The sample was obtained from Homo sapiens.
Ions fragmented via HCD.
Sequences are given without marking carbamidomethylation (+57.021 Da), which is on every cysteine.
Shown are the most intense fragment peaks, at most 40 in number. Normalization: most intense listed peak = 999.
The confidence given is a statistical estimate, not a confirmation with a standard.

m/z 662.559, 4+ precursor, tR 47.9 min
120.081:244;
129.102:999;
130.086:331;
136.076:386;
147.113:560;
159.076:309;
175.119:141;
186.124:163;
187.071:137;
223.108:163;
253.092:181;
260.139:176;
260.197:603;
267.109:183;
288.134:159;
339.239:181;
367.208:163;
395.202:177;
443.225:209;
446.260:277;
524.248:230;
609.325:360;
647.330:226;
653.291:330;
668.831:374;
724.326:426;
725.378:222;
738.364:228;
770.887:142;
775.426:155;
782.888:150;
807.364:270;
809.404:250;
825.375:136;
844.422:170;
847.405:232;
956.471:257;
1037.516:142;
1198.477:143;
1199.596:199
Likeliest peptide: TGVHEEATEEDIHDKFAEYGEIK [99%]
Mods: none
Elemental formula: C115H171N29O43
Calculated mass: 2646.2086 Da
Explained intensity: 80%
Bond coverage: 18 of 22
Protein match: RNA-binding protein 8A (RBM8A, Q9Y5S9)
Order taken from the database: T1-G2, V3-H4, D14-K15, G20-E21
Identified fragments: 120.081 is immonium F, 129.102 is y1-H2O, 130.086 is y1-NH3, 136.076 is immonium Y, 147.113 is y1, 159.076 is b2, 187.071 is int(GE), 253.092 is int(HD), 260.197 is y2, 267.109 is int(HE), 367.208 is a4, 395.202 is b4, 446.260 is y4, 524.248 is b5, 609.325 is y5, 653.291 is b6, 668.831 is y11++, 724.326 is b7, 725.378 is y12++, 738.364 is y6, 782.888 is y13++, 807.364 is b8-H2O, 809.404 is y7, 825.375 is b8, 847.405 is y14++, 956.471 is y8, 1198.477 is b11, 1199.596 is y10